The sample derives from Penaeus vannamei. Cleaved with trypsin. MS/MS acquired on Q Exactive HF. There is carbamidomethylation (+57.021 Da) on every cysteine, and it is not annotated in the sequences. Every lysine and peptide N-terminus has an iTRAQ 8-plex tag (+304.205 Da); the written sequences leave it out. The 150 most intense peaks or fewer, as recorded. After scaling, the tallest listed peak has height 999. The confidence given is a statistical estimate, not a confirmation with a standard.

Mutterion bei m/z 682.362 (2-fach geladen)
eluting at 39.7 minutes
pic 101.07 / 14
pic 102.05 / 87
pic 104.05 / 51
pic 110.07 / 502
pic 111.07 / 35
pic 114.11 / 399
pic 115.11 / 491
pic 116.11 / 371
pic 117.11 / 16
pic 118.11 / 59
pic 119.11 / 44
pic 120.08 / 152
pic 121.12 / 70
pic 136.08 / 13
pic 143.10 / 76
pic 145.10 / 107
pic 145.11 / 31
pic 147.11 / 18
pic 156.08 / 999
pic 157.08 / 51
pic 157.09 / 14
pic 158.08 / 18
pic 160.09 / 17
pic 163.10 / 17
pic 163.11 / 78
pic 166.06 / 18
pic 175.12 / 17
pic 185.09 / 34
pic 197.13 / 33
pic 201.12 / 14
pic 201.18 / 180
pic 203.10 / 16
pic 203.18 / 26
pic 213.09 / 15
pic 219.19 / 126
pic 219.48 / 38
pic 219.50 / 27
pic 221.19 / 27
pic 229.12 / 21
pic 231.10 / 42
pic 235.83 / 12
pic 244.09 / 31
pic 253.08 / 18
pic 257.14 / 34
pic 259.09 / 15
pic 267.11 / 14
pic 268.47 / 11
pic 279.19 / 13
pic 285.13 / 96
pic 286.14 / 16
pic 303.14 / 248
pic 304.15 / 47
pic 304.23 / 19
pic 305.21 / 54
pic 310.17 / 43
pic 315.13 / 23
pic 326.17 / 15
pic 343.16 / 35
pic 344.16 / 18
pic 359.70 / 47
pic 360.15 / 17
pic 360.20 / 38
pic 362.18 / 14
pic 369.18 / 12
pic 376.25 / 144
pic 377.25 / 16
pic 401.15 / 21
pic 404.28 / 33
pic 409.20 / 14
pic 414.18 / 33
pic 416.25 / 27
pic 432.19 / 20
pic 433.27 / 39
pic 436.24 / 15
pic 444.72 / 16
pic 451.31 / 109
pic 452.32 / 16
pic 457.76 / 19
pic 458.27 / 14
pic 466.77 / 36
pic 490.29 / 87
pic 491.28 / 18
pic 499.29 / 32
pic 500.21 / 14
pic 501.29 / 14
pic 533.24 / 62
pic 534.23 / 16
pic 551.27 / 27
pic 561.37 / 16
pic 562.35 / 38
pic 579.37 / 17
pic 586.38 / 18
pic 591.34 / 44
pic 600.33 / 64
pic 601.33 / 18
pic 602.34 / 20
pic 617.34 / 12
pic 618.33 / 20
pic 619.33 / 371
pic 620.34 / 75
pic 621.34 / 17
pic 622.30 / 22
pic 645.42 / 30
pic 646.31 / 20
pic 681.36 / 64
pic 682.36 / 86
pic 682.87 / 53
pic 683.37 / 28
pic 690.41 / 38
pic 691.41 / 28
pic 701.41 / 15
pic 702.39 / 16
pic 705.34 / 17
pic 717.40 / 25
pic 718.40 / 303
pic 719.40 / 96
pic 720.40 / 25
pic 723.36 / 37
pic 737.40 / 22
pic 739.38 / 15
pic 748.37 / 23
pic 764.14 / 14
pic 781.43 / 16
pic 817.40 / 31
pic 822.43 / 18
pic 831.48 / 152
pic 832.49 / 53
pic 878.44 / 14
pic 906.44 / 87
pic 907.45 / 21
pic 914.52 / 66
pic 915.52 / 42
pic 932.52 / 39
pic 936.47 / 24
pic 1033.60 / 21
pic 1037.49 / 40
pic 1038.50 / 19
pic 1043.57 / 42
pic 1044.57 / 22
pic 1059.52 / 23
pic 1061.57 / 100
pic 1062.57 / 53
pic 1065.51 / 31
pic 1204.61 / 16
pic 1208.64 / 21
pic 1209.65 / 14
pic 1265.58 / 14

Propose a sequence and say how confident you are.
ANEVITEFH
Estimated probability: 0.99
Other contenders: none found

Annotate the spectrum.
156.08	y1 +H
303.14	y2 +F
432.19	y3 +E
533.24	y4 +T
646.31	y5 +I
376.25	b1 +A
490.29	b2 +N
619.33	b3 +E
718.40	b4 +V
831.48	b5 +I
932.52	b6 +T
1061.57	b7 +E
1208.64	b8 +F
285.13	y2-18
414.18	y3-18
914.52	b6-18
1043.57	b7-18
591.34	a3
690.41	a4
682.36	parent^2+
201.12	EV-28 internal
203.10	TE-28 internal
213.09	TE-18 internal
229.12	EV internal
231.10	TE internal
244.09	NE internal
343.16	NEV internal
102.05	immonium E
110.07	immonium H
305.21	tag ion
114.11	reporter
115.11	reporter
116.11	reporter
117.11	reporter
118.11	reporter
119.11	reporter
121.12	reporter
111.07	immonium H iso1
157.08	y1 iso1
286.14	y2-18 iso1
304.15	y2 iso1
344.16	NEV internal iso1
377.25	b1 iso1
620.34	b3 iso1
621.34	b3 iso2
691.41	a4 iso1
719.40	b4 iso1
720.40	b4 iso2
832.49	b5 iso1
915.52	b6-18 iso1
1044.57	b7-18 iso1
1062.57	b7 iso1

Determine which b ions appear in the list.
b1, b2, b3, b4, b5, b6, b7 and b8.

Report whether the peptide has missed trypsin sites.
No, none.

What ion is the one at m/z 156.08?
m/z 156.08 = y1; the last residue (H), charge 1+.